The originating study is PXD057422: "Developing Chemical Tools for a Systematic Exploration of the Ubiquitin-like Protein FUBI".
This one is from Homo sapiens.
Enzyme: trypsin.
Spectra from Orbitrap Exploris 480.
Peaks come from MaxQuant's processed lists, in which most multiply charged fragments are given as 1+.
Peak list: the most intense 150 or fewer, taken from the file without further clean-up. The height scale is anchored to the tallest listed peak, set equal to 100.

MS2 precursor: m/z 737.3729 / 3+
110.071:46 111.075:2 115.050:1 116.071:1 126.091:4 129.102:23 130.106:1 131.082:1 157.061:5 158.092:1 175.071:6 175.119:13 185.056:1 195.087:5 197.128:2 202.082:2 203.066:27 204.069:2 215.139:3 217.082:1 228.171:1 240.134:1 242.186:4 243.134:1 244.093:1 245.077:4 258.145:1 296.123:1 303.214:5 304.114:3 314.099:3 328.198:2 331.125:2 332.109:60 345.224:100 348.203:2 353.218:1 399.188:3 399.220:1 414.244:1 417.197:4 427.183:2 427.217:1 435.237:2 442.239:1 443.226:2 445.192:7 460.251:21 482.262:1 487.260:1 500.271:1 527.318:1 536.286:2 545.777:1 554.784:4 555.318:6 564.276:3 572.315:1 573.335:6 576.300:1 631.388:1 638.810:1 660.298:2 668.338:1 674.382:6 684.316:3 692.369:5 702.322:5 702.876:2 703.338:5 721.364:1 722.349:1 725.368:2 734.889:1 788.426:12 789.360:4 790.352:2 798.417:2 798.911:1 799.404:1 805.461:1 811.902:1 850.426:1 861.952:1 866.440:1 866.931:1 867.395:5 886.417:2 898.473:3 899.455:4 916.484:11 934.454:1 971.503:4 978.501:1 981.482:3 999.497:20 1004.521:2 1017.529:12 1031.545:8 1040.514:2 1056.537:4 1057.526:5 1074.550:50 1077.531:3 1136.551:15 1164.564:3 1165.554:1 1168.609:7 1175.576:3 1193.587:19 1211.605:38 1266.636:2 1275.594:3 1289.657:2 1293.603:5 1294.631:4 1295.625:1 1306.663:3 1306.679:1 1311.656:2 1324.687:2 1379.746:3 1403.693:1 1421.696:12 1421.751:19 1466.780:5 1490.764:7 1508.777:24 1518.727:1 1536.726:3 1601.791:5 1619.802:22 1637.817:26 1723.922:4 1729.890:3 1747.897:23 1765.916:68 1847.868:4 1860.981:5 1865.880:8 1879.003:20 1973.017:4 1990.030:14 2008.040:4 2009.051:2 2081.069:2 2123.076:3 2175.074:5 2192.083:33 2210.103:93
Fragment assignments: no ion series assigned
Top hit: unknown